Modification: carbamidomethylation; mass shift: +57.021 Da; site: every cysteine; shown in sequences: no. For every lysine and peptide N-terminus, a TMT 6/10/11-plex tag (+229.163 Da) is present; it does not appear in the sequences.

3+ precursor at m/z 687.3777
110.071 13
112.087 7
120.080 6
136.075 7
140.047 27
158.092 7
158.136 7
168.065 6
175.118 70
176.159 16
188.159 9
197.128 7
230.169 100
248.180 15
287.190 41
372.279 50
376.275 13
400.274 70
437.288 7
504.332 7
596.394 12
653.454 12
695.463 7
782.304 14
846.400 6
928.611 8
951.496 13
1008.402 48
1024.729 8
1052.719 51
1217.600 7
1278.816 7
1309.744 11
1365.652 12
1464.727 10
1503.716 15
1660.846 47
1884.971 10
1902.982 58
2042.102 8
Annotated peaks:
175.118 y1
782.304 y7
1008.402 y9
1365.652 y10
1464.727 y11
1660.846 y13
287.190 b1
400.274 b2
596.394 b4
695.463 b5
1052.719 b6
1278.816 b8
158.092 y1-NH3
372.279 a2
1024.729 a6
197.128 int. PV
653.454 int. PVVK
112.087 R-NH3 immonium
230.169 cleaved tag
Likeliest peptide: GIPVVKPESASSCDR 99%
Calculated monoisotopic mass: 2059.1138 Da
Precursor error: -1.2 ppm
Cleavages seen: 7 of 14
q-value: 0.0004
Source protein: POP1-like protein (NEMVEDRAFT_v1g168328, A7SAE7)
Organism: Nematostella vectensis
Observed mass: 2059.111 Da
Order taken from the database: P3-V4, P7-E8, S9-D14

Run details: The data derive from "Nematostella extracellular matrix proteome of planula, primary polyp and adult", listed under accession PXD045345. Species of origin: Nematostella vectensis. Sample conditions: material: decellularized mesoglea (extracellular matrix). Proteins were subjected to digestion with trypsin. MS used: Q Exactive.